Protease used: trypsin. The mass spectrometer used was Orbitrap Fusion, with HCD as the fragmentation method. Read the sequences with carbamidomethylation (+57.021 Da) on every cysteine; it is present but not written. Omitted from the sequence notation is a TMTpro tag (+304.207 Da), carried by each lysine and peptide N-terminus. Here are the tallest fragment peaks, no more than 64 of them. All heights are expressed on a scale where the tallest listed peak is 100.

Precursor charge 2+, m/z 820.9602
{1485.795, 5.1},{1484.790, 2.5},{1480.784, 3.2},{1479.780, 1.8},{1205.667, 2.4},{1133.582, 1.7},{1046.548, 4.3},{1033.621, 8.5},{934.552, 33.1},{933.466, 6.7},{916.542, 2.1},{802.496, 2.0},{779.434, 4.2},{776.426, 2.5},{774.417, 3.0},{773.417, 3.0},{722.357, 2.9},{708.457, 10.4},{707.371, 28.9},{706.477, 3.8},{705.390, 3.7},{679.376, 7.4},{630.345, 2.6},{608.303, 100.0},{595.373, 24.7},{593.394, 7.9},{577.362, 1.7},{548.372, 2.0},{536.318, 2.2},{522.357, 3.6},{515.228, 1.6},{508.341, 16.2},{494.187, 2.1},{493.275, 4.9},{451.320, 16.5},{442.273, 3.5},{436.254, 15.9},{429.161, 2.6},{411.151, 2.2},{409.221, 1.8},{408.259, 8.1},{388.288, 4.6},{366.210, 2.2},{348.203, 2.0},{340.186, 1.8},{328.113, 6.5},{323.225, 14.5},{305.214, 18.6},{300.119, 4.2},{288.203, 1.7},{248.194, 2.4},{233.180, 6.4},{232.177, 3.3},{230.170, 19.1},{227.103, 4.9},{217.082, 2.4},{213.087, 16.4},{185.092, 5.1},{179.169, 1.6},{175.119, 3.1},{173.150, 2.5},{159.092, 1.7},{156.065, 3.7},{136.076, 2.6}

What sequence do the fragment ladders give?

The neutral mass is 1639.906 Da for the 2+ precursor at m/z 820.9602.

y series | from C-terminus | start H2O + H+ (19.018):
y1 451.320: +432.302 = K(+304.21)
y2 508.341: +57.021 = G
y3 595.373: +87.032 = S
y4 708.457: +113.084 = L/I
y6 934.552: +226.095 = maybe E + P; order not shown
y7 1033.621: +99.069 = V
y9 1205.667: +172.046 = maybe D + G; order not shown
Difference between MH+ and the last y ion: 435.25 = M with the terminal +304.21

b series (read from the N-terminus; start 1.007, a proton):
b1 436.254: +435.247 = M with the terminal +304.21
b2 493.275: +57.021 = G
b3 608.303: +115.028 = D
b4 707.371: +99.068 = V
b6 933.466: +226.095 = maybe E + P; order not shown
b7 1046.548: +113.082 = L/I
b8 1133.582: +87.034 = S
Gap between the last b ion and the whole peptide (MH+, less water): 489.32 = maybe G + K(+304.21); order not shown

Sequence with mass gaps: MGDV{226.095}LSGK. Any L could be I.

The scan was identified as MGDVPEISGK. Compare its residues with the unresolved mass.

PE weighs 226.095, for the gap of 226.095.
The whole peptide comes to 1639.910 Da, against 1639.906 measured.

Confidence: firm, 99%
Matched peaks: y1+ at 451.320 | y2+ at 508.341 | y3+ at 595.373 | y4+ at 708.457 | y6+ at 934.552 | y7+ at 1033.621 | y9+ at 1205.667 | b1+ at 436.254 | b2+ at 493.275 | b3+ at 608.303 | b4+ at 707.371 | b6+ at 933.466 | b7+ at 1046.548 | b8+ at 1133.582 | y3-H2O+ at 577.362 | y6-H2O+ at 916.542 | a1+ at 408.259 | a4+ at 679.376 | internal PE at 227.103 | internal PEI at 340.186 | intact tag at 305.214